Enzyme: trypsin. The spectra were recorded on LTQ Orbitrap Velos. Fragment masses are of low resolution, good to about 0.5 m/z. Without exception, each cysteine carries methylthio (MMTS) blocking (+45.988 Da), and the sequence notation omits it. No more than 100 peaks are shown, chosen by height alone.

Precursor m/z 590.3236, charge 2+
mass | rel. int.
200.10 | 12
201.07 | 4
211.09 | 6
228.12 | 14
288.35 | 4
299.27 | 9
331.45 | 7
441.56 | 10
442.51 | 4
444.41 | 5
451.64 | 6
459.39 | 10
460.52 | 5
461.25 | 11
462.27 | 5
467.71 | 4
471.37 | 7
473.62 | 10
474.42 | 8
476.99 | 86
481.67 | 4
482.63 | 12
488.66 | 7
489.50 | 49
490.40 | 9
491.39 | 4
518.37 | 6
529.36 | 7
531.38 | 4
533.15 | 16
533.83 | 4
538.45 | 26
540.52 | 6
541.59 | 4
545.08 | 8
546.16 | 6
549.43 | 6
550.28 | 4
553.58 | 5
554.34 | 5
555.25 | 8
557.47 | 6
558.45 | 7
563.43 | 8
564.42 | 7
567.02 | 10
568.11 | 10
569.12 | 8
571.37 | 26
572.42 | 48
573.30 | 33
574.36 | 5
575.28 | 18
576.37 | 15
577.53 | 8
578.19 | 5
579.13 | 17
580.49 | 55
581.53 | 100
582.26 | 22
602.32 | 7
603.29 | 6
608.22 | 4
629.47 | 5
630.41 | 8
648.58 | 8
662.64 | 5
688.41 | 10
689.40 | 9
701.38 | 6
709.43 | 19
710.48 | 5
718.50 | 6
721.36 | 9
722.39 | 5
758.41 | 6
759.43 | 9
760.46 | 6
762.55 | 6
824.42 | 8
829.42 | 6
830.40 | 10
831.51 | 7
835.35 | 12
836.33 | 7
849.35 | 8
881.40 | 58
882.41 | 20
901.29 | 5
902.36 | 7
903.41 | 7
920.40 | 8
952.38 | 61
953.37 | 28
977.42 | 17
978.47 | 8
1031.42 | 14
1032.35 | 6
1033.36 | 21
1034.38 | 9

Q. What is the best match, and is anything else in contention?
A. NLAGDHIQALK
ID confidence: high

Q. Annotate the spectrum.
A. 459.39 [y4], 572.42 [y5], 709.43 [y6], 824.42 [y7], 881.40 [y8], 952.38 [y9], 476.99 [y9^2+], 228.12 [b2], 299.27 [b3], 608.22 [b6], 721.36 [b7], 849.35 [b8], 920.40 [b9], 1033.36 [b10], 211.09 [b2-17], 902.36 [b9-18], 200.10 [a2], 581.53 [precursor-18^2+], 710.48 [y6 isotope], 722.39 [b7 isotope], 882.41 [y8 isotope], 953.37 [y9 isotope], 1034.38 [b10 isotope]

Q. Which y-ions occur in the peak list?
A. y4, y5, y6, y7, y8 and y9.

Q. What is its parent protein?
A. SP18.3 (BEMITA_LOCUS3230, A0A7S5HGR8), residues 105 to 115.

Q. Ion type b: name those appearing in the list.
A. b2, b3, b6, b7, b8, b9 and b10.

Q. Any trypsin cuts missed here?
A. No missed cleavages.